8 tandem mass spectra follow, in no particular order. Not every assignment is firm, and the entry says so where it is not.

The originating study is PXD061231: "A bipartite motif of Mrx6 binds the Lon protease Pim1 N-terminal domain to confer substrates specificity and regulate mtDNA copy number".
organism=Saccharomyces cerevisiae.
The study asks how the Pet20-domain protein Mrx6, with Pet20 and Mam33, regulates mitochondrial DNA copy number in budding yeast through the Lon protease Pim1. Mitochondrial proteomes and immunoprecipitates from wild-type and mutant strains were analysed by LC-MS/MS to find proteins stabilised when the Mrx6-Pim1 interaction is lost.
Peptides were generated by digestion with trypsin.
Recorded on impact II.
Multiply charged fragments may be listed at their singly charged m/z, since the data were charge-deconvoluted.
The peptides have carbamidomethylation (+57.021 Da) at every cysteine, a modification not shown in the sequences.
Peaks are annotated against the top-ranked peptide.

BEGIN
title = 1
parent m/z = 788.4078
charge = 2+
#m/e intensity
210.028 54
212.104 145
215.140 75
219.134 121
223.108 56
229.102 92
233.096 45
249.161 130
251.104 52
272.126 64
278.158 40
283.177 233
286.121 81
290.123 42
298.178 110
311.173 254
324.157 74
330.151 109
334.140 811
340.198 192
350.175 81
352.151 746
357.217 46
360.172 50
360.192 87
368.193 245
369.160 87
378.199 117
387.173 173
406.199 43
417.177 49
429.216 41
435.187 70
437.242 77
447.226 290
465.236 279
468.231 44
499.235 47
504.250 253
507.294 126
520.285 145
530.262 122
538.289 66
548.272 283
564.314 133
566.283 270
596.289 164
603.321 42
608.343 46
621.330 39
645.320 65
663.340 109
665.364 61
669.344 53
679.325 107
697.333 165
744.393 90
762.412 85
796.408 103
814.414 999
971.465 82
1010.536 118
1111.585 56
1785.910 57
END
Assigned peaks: int. PGG at 212.104; int. IT at 215.140; y2 at 219.134; int. SY-28 at 223.108; int. PM at 229.102; int. MT at 233.096; int. SY at 251.104; int. GPM at 286.121; int. TPV at 298.178; int. VPGG at 311.173; a3 at 324.157; int. PMT at 330.151; b3-18 at 334.140; y3 at 350.175; b3 at 352.151; int. PGGVG at 368.193; int. GPMT at 387.173; y4-18 at 429.216; a4 at 437.242; y4 at 447.226; b4 at 465.236; y5 at 504.250; int. PVPGGV at 507.294; a5 at 538.289; b5-18 at 548.272; b5 at 566.283; y6 at 603.321; b6-18 at 645.320; b6 at 663.340; b7-18 at 744.393; b7 at 762.412; y9-18 at 796.408; y9 at 814.414; y11 at 1010.536; y12 at 1111.585
Rank 1: TSYITPVPGGVGPMTV
Conf.: almost certain, 99%
Matched intensity: 72%; Bonds covered: 10 of 15; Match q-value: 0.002; Protein's organism: Saccharomyces cerevisiae; Cleavage: one end was not made by the enzyme

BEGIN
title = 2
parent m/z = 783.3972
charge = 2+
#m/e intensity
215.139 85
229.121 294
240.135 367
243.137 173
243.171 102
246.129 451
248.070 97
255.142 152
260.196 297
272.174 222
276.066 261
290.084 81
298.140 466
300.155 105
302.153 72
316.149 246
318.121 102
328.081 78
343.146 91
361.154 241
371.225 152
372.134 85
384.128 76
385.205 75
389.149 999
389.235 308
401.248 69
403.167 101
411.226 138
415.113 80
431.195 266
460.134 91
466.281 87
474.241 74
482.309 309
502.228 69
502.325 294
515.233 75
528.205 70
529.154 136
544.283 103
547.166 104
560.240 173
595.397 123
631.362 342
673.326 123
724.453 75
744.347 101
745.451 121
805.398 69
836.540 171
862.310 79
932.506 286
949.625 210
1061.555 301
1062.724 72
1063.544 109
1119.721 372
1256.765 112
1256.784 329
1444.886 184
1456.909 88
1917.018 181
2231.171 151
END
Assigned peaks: b2 at 229.121; y2-17 at 243.171; y2 at 260.196; int. LEG at 300.155; int. GML at 302.153; a3 at 361.154; y3-18 at 371.225; b3 at 389.149; y3 at 389.235; int. LEGM at 431.195; a4 at 474.241; b4 at 502.228; y4 at 502.325; y5 at 631.362; y8 at 932.506; y9 at 1061.555
Rank 1: IDCLEGMLELEKL selected as M+3
Conf.: almost certain, 99%
Matched intensity: 36%; Bonds covered: 8 of 12; Protein's organism: Saccharomyces cerevisiae

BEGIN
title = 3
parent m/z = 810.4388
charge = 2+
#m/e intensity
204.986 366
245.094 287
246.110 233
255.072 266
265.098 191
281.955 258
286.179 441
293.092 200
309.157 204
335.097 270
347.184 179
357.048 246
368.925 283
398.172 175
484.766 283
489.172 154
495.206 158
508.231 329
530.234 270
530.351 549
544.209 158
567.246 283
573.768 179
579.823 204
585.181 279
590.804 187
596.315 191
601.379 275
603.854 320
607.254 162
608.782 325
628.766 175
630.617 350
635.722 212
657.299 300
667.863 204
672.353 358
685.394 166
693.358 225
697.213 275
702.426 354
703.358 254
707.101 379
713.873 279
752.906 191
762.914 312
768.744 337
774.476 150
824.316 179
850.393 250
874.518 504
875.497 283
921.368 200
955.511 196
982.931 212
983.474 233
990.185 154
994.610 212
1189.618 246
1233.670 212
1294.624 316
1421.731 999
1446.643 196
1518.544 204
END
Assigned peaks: int. STG at 246.110; b3 at 286.179; y5 at 530.351; y12-18^2 at 579.823; y6 at 601.379; y14^2 at 667.863; y7-17 at 685.394; y7 at 702.426; y9 at 874.518; y13 at 1233.670; y15 at 1421.731
Rank 1: VVSTGTSNTATAGAVRK
Conf.: more likely than not, 75%

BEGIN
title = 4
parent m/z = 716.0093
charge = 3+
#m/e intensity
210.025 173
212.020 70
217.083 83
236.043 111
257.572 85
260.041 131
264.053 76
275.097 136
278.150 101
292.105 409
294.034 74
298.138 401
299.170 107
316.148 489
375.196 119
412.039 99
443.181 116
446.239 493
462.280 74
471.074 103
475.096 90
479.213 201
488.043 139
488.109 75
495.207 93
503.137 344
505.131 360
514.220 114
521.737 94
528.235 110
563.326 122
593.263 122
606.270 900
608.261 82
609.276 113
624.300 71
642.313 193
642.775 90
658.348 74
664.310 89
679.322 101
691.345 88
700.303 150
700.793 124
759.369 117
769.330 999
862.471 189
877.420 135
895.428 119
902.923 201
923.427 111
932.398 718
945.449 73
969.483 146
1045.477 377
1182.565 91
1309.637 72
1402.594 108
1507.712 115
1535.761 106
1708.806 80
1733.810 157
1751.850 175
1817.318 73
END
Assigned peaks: y2 at 278.150; y4 at 462.280; y5 at 563.326; b12^2 at 642.775; b13^2 at 700.303; y8 at 862.471; a9 at 895.428; b9 at 923.427
Rank 1: AGLENSHVDMTEDAITALMK
Conf.: more likely than not, 70%

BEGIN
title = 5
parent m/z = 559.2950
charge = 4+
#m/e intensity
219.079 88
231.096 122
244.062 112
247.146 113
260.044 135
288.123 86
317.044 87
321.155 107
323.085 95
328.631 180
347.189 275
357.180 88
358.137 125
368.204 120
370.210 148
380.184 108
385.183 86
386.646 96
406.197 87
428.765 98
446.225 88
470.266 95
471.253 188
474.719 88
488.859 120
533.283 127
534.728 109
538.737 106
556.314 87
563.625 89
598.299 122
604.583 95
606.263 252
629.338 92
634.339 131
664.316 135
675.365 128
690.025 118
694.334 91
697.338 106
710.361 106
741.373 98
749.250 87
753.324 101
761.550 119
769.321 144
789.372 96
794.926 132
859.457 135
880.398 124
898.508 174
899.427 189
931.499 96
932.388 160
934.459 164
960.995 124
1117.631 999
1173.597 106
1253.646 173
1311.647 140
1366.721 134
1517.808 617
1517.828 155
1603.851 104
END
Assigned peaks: y12^2 at 675.365; y15^2 at 794.926; y16^2 at 859.457; y8 at 898.508; y14 at 1517.828
Rank 1: NSITTEAPAINHSPELANARK
Conf.: highly likely, 85%
Matched intensity: 8%; Bonds covered: 5 of 20; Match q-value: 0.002; Protein's organism: Saccharomyces cerevisiae; Cleavage: one end was not made by the enzyme

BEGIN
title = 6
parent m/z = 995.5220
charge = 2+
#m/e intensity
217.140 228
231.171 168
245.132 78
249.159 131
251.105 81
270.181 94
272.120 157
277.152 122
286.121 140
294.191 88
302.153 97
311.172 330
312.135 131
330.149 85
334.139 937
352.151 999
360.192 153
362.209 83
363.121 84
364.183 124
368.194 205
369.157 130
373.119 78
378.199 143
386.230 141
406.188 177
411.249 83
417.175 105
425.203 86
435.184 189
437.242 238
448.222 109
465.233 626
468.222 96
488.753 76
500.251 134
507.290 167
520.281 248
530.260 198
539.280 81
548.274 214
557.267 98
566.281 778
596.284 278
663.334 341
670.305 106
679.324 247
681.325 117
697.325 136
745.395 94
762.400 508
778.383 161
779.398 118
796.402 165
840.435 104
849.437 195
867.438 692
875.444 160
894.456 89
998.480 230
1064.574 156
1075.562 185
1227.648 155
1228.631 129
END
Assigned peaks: y2 at 231.171; int. GPM at 286.121; int. VAM at 302.153; int. VPGG at 311.172; int. PMT-18 at 312.135; int. PMT at 330.149; b3-18 at 334.139; b3 at 352.151; int. YIT-18 at 360.192; y3 at 362.209; int. SYI at 364.183; int. PGGVG at 368.194; int. YIT at 378.199; b4 at 465.233; int. PMTVA at 500.251; int. PVPGGV at 507.290; b5-18 at 548.274; b5 at 566.281; b6 at 663.334; b7 at 762.400; y13 at 1228.631
Rank 1: TSYITPVPGGVGPMTVAMLV
Conf.: highly likely, 90%
Matched intensity: 50%; Bonds covered: 7 of 19; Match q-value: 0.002; Protein's organism: Saccharomyces cerevisiae; Cleavage: one end was not made by the enzyme

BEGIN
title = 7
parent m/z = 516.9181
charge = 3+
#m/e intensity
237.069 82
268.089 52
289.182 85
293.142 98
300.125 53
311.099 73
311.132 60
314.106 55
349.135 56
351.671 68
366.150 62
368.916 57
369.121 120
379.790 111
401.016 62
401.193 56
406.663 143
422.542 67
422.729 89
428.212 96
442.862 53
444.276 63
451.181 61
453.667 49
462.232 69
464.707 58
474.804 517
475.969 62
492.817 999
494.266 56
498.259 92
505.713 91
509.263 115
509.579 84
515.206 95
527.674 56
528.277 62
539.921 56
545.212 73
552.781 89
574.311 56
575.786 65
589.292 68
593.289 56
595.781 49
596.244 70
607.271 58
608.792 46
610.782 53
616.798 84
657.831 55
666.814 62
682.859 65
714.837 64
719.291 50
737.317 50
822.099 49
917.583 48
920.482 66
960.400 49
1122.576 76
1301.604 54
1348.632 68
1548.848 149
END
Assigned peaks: y10^2 at 509.263; y11^2 at 552.781; y5 at 574.311; y9 at 920.482; y13 at 1348.632
Rank 1: SIEDSPTSSADSKPK
Conf.: more likely than not, 65%

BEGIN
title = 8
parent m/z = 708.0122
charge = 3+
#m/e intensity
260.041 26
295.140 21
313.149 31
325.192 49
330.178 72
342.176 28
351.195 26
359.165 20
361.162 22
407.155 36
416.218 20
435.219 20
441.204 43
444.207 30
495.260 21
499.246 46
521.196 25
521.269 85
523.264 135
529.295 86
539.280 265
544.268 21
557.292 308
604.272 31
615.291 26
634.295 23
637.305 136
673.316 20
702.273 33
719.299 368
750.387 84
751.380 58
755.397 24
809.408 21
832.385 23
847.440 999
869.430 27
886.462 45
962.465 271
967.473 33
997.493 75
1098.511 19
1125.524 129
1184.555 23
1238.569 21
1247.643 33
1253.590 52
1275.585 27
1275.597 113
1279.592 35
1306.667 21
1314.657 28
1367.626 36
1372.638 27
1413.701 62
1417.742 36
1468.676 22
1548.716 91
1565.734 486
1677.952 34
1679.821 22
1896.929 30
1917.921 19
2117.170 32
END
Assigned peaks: int. PTN-18 at 295.140; int. PTN at 313.149; y3-17 at 359.165; int. QYD at 407.155; b5 at 444.207; int. NQYD at 521.196; y4 at 523.264; a6 at 529.295; b6-18 at 539.280; b6 at 557.292; int. PTNQY at 604.272; y5 at 637.305; int. PTNQYD at 719.299; y6 at 750.387; b8 at 755.397; y7 at 847.440; b9 at 869.430; y8 at 962.465; y17^2 at 967.473; b10 at 997.493; y9 at 1125.524; y10 at 1253.590; b12 at 1275.585; y11 at 1367.626; b13 at 1372.638; y12 at 1468.676; y13-17 at 1548.716; y13 at 1565.734
Rank 1: STGPTLPTNQYDPLNFSNR
Conf.: almost certain, 99%
Matched intensity: 76%; Bonds covered: 12 of 18; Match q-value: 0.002; Protein's organism: Saccharomyces cerevisiae; Cleavage: one end was not made by the enzyme